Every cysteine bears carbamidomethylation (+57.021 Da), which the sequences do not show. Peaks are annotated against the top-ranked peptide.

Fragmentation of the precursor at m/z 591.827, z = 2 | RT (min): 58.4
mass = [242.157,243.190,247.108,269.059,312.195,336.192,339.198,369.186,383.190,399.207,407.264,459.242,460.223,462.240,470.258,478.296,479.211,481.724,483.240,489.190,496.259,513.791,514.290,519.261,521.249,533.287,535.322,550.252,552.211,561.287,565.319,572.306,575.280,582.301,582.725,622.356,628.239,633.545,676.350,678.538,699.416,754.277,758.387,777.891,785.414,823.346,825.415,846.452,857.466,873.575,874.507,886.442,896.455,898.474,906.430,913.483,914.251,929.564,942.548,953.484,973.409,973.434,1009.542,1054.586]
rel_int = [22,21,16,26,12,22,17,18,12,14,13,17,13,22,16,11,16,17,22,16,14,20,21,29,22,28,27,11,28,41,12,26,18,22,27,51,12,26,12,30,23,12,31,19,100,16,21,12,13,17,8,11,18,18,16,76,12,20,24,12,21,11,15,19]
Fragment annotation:
| m/z | ion |
|---|---|
| 407.264 | y3 +FIK |
| 478.296 | y4 +A |
| 535.322 | y5 +G |
| 622.356 | y6 +S |
| 785.414 | y7 +Y |
| 913.483 | y8 +Q |
| 513.791 | y9^2+ +I |
| 896.455 | y8-17 |
| 1009.542 | y9-17 |
| 533.287 | y10-18^2+ |
| 758.387 | b8-18 |
| 906.430 | b9-17 |
| 514.290 | y9^2+ isotope |
Peptide call: VGIQYSGAFIK
How sure: 0.99
Elemental formula: C56H87N13O15 | Share of listed intensity explained: 31% | Cleavages seen: 7 of 10 | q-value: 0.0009 | From protein: TonB-dependent receptor (Fjoh_2098, A5FI41) | Position in protein: 311-321 | Neutral mass: 1181.639 Da | Residues whose order the peaks leave open: V1-G2, F9-K11

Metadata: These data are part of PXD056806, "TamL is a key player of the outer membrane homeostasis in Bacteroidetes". Species sampled: Flavobacterium johnsoniae. Recorded for this sample: medium: CYE medium. Digest: trypsin. The instrument in this experiment was timsTOF Pro.